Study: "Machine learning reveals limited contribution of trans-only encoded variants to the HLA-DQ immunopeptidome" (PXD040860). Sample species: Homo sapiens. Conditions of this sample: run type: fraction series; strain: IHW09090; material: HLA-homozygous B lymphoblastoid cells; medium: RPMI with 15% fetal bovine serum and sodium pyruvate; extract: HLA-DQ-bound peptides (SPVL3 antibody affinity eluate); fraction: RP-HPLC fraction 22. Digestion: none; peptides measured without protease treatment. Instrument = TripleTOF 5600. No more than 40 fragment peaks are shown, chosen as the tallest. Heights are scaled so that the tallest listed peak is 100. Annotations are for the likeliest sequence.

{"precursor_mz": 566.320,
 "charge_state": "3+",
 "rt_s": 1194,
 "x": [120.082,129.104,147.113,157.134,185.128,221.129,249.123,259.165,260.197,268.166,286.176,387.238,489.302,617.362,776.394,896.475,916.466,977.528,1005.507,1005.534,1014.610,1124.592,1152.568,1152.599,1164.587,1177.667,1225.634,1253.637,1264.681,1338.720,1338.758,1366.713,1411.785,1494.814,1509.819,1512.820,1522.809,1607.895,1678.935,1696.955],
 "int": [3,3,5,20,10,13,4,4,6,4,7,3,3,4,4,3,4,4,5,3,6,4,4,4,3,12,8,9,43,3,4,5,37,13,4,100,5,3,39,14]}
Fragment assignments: 1512.820: y14, 1411.785: y13, 157.134: a2, 1494.814: y14-H2O, 221.129: internal TF-CO, 1177.667: y11, 185.128: b2, 286.176: b3, 1014.610: y10, 260.197: y2, 1366.713: b13, 147.113: y1, 268.166: b3-H2O, 249.123: internal TF, 617.362: y6, 1607.895: y15-H2O, 120.082: imm F, 489.302: y5, 129.104: y1-H2O, 1338.720: a13, 896.475: b8
Interpretation: ALTFSYGRALQASALK
P(correct): 0.99
Intensity explained: 61%; Bonds covered: 10 of 15; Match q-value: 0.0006; Organism: Homo sapiens; Residues the ladder does not order: A1-L2, F4-S5, G7-R8, A9-L10, A12-S13